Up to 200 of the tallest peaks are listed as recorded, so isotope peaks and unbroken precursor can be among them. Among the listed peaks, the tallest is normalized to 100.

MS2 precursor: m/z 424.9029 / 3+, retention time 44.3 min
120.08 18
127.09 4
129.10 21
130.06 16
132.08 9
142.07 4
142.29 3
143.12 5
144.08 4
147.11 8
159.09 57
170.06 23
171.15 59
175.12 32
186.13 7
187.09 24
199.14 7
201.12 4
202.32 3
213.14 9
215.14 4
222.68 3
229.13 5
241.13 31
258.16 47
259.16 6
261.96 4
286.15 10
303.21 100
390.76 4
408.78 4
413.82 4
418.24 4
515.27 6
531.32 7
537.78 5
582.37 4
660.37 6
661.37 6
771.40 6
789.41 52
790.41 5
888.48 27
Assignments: 175.12 [y1+], 303.21 [y2+], 418.24 [y3+], 531.32 [y4+], 660.37 [y5+], 789.41 [y6+], 888.48 [y7+], 537.78 [y8++], 199.14 [b2+], 771.40 [y6-H2O+], 171.15 [a2+], 258.16 [VW-CO internal], 286.15 [VW internal], 159.09 [immonium W], 259.16 [VW-CO internal iso1], 790.41 [y6+ iso1]
Best hit: VVWVEEIDKR [tentative] or VVWVEELDKR [tentative]
These differ only by I and L, which have the same mass.
Neutral mass: 1271.687 Da

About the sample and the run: Biological source: Mus musculus. Experimental condition: strain: Neuro-2a; material: cell lysate pulldown; genotype: GFP-ataxin-1[85Q] expression; treatment: arsenite; dose: 300 uM; time: 1 h arsenite after 24 h transfection; extract: GFP-trap pulldown. Proteins were proteolysed with trypsin. For these measurements the instrument was Q Exactive.